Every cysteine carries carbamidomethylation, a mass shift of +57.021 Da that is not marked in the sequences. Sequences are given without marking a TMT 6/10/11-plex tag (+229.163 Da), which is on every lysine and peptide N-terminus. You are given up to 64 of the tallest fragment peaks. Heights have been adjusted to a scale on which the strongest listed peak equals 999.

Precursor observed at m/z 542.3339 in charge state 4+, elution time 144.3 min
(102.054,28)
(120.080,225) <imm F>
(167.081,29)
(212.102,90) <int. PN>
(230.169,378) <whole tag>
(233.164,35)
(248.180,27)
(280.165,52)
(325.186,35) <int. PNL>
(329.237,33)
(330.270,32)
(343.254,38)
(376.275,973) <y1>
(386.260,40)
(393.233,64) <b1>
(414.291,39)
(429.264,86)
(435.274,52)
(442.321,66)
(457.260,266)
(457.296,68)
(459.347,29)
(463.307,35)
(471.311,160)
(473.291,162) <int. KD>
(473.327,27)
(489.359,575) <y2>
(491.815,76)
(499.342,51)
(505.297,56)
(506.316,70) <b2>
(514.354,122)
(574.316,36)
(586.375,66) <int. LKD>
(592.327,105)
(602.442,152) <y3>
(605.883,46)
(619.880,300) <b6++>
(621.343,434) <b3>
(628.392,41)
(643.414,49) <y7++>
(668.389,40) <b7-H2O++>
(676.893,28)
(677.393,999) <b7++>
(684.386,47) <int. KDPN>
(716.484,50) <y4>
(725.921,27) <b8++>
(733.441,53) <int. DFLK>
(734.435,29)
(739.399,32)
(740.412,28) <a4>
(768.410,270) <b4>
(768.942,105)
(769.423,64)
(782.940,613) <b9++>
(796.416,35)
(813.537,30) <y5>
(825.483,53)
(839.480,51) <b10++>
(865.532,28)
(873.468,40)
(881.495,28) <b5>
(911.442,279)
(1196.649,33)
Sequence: YLDFLKDPNLIK, probability 0.99
Modifications: only the fixed ones
Theoretical neutral mass: 2165.3069 Da
Bond coverage: 11 of 11
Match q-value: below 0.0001
Protein match: Aminopeptidase (ENPEP, A0ABI7YXB6)
Residues: 830-841
Taxon: Felis catus
Precursor neutral mass: 2165.306 Da

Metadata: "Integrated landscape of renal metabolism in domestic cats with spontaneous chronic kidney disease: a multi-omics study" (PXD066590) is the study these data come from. Sampled organism(s): Felis catus. Sample conditions: material: kidney cortex. The proteins had been digested by trypsin. These spectra were measured on Orbitrap Fusion Lumos.